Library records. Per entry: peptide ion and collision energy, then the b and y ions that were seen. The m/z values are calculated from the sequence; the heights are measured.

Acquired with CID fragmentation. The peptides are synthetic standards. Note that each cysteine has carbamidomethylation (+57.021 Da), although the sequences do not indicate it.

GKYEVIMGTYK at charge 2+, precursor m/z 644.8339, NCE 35
186.124; I=6 <b2> / 310.176; I=6 <y2>
345.695; I=2 <b6 2+> / 349.187; I=12 <b3>
356.689; I=1 <y6 2+> / 411.224; I=5 <y3>
468.245; I=25 <y4> / 470.744; I=8 <y8 2+>
478.230; I=12 <b4> / 490.250; I=2 <b9 2+>
552.276; I=3 <y9 2+> / 571.781; I=6 <b10 2+>
577.298; I=19 <b5> / 599.286; I=41 <y5>
616.323; I=29 <y10 2+> / 690.382; I=18 <b6>
712.370; I=54 <y6> / 811.438; I=49 <y7>
821.423; I=18 <b7> / 878.444; I=5 <b8>
940.481; I=57 <y8> / 979.492; I=8 <b9>
1103.544; I=100 <y9> / 1142.555; I=21 <b10>

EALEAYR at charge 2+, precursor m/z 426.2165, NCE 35
175.119; I=16 <y1> / 201.087; I=4 <b2>
269.635; I=5 <y4 2+> / 314.171; I=11 <b3>
326.177; I=34 <y5 2+> / 338.182; I=57 <y2>
409.219; I=100 <y3> / 443.214; I=1 <b4>
538.262; I=52 <y4> / 651.346; I=9 <y5>

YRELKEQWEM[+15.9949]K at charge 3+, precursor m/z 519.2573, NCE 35
212.099; I=1 <y3 2+> / 294.148; I=7 <y2>
320.172; I=2 <b2> / 410.222; I=4 <b6 2+>
423.191; I=2 <y3> / 449.214; I=7 <b3>
474.251; I=4 <b7 2+> / 497.737; I=100 <y7 2+>
554.279; I=4 <y8 2+> / 562.298; I=8 <b4>
567.291; I=3 <b8 2+> / 609.270; I=9 <y4>
618.800; I=1 <y9 2+> / 631.812; I=9 <b9 2+>
690.393; I=9 <b5> / 696.851; I=3 <y10 2+>
705.330; I=4 <b10 2+> / 737.329; I=2 <y5>
819.436; I=3 <b6> / 866.371; I=3 <y6>

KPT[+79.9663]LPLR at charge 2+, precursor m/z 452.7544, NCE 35
175.119; I=12 <y1> / 226.155; I=100 <b2>
260.630; I=2 <b4 2+> / 288.203; I=2 <y2>
309.157; I=31 <b5 2+> / 340.181; I=11 <y5 2+>
365.699; I=1 <b6 2+> / 385.256; I=41 <y3>
388.707; I=22 <y6 2+> / 407.169; I=9 <b3>
498.340; I=77 <y4> / 520.253; I=9 <b4>
679.354; I=25 <y5> / 730.390; I=12 <b6>
776.407; I=10 <y6>

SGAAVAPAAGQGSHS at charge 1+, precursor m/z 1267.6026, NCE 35
515.221; I=1 <y5> / 554.293; I=3 <b7>
572.242; I=13 <y6> / 625.330; I=4 <b8>
643.279; I=17 <y7> / 696.367; I=3 <b9>
714.317; I=5 <y8> / 753.389; I=1 <b10>
811.369; I=100 <y9> / 881.448; I=6 <b11>
882.406; I=50 <y10> / 938.469; I=2 <b12>
981.475; I=10 <y11> / 1025.501; I=6 <b13>
1052.512; I=11 <y12> / 1123.549; I=7 <y13>
1162.560; I=44 <b14> / 1180.571; I=7 <y14>

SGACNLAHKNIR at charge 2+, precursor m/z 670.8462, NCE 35
288.203; I=11 <y2> / 369.722; I=2 <y6 2+>
376.129; I=2 <b4> / 402.246; I=58 <y3>
406.179; I=3 <b8 2+> / 426.264; I=8 <y7 2+>
470.227; I=3 <b9 2+> / 483.286; I=6 <y8 2+>
490.171; I=5 <b5> / 527.248; I=5 <b10 2+>
530.341; I=67 <y4> / 563.301; I=36 <y9 2+>
583.790; I=11 <b11 2+> / 598.819; I=31 <y10 2+>
603.255; I=14 <b6> / 627.330; I=20 <y11 2+>
667.400; I=8 <y5> / 674.293; I=2 <b7>
738.437; I=100 <y6> / 811.352; I=44 <b8>
851.521; I=33 <y7> / 939.447; I=38 <b9>
965.564; I=25 <y8> / 1053.489; I=3 <b10>
1125.595; I=6 <y9> / 1166.573; I=17 <b11>

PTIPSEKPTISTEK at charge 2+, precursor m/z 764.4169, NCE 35
312.192; I=4 <b3> / 377.203; I=2 <y3>
464.235; I=6 <y4> / 560.298; I=3 <y10 2+>
577.319; I=2 <y5> / 608.825; I=57 <y11 2+>
625.319; I=6 <b6> / 665.367; I=36 <y12 2+>
691.364; I=1 <b13 2+> / 715.891; I=5 <y13 2+>
753.414; I=6 <b7> / 775.420; I=21 <y7>
903.515; I=15 <y8> / 1032.557; I=3 <y9>
1064.599; I=5 <b10> / 1119.589; I=6 <y10>
1151.631; I=2 <b11> / 1216.642; I=100 <y11>
1252.678; I=2 <b12> / 1329.726; I=1 <y12>
1381.721; I=3 <b13>

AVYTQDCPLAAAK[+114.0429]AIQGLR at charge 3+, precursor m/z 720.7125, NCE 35
334.176; I=9 <b3> / 345.224; I=17 <y3>
435.224; I=11 <b4> / 450.275; I=6 <y7 2+>
473.283; I=14 <y4> / 485.793; I=11 <y8 2+>
521.312; I=14 <y9 2+> / 556.830; I=9 <y10 2+>
563.282; I=9 <b5> / 586.367; I=17 <y5>
657.404; I=17 <y6> / 661.899; I=14 <y12 2+>
678.309; I=9 <b6> / 741.914; I=20 <y13 2+>
752.367; I=3 <b13 2+> / 799.428; I=100 <y14 2+>
838.340; I=3 <b7> / 844.427; I=6 <b15 2+>
863.457; I=34 <y15 2+> / 899.542; I=11 <y7>
908.457; I=6 <b16 2+> / 913.981; I=57 <y16 2+>
970.579; I=3 <y8> / 993.509; I=6 <b18 2+>
995.512; I=46 <y17 2+> / 1041.616; I=3 <y9>
1119.514; I=6 <b10>

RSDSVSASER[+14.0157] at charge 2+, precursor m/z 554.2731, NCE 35
189.135; I=20 <y1> / 244.140; I=5 <b2>
318.177; I=2 <y2> / 359.167; I=73 <b3>
375.193; I=3 <y7 2+> / 395.688; I=1 <b8 2+>
405.209; I=3 <y3> / 446.199; I=10 <b4>
460.209; I=13 <b9 2+> / 476.246; I=10 <y4>
545.268; I=98 <b5> / 563.278; I=8 <y5>
632.300; I=4 <b6> / 662.347; I=8 <y6>
703.337; I=10 <b7> / 749.379; I=100 <y7>
790.369; I=8 <b8> / 864.406; I=12 <y8>
919.412; I=56 <b9> / 951.438; I=20 <y9>

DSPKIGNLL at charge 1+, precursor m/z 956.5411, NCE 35
428.214; I=6 <b4> / 529.334; I=6 <y5>
541.298; I=30 <b5> / 598.320; I=6 <b6>
657.429; I=15 <y6> / 712.362; I=10 <b7>
754.482; I=93 <y7> / 825.446; I=41 <b8>
841.514; I=100 <y8>

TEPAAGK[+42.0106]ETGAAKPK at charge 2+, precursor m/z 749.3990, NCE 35
244.166; I=3 <y2> / 372.261; I=1 <y3>
470.225; I=1 <b5> / 550.309; I=3 <y11 2+>
571.356; I=2 <y6> / 634.354; I=100 <y13 2+>
672.404; I=3 <y7> / 697.352; I=2 <b7>
801.446; I=4 <y8> / 826.394; I=1 <b8>
971.552; I=2 <y9> / 1028.573; I=8 <y10>
1055.500; I=1 <b11> / 1099.611; I=4 <y11>
1126.537; I=2 <b12> / 1254.632; I=4 <b13>
1267.700; I=4 <y13>

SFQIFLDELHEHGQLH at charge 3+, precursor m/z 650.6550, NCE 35
235.108; I=6 <b2> / 363.166; I=13 <b3>
429.204; I=3 <y7 2+> / 454.241; I=1 <y4>
476.250; I=8 <b4> / 485.746; I=2 <y8 2+>
550.268; I=8 <y9 2+> / 591.300; I=1 <y5>
607.781; I=22 <y10 2+> / 623.319; I=6 <b5>
664.323; I=23 <y11 2+> / 736.403; I=3 <b6>
737.857; I=100 <y12 2+> / 794.399; I=87 <y13 2+>
841.402; I=1 <b14 2+> / 851.430; I=10 <b7>
858.429; I=76 <y14 2+> / 897.944; I=5 <b15 2+>